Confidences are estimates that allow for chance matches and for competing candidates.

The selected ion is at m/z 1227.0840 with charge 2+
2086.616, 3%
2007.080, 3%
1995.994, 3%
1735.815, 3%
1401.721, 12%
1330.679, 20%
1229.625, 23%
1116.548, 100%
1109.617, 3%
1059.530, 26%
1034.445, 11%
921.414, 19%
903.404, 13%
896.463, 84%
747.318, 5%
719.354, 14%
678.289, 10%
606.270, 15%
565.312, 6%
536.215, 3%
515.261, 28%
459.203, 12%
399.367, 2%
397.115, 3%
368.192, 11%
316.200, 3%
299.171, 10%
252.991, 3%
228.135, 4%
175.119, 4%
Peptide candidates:
#1 (carb)-LAAC(cam)FLDSMATLGYPAYGYGIR [fairly confident]
Mods: carbamylation on the N-terminus and carbamidomethylation on C4 | Monoisotopic mass: 2452.1555 Da | Share of listed intensity explained: 82% | Backbone bonds with an ion: 14 of 21 | Neutral mass: 2452.153 Da | Order not fixed by the main ion series: L1-A2, D7-S8, P15-Y17, G18-I21
What each peak is: y1 at 175.119 | b2 at 228.135 | b3 at 299.171 | b4 at 459.203 | C(cam)FLD internal at 536.215 | y5 at 565.312 | b5 at 606.270 | b6 at 719.354 | y8 at 896.463 | b8-H2O at 903.404 | b8 at 921.414 | b9-H2O at 1034.445 | y9 at 1059.530 | y10 at 1116.548 | y11 at 1229.625 | y12 at 1330.679 | y13 at 1401.721

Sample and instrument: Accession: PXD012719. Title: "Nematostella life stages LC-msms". Organism: Nematostella vectensis. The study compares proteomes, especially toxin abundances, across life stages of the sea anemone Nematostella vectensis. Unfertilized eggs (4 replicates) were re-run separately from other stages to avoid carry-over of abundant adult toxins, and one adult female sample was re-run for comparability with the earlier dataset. The digest was prepared with trypsin. Acquisition instrument: Q Exactive. The peak lists were processed by MaxQuant, which moves fragments of known charge to their 1+ m/z.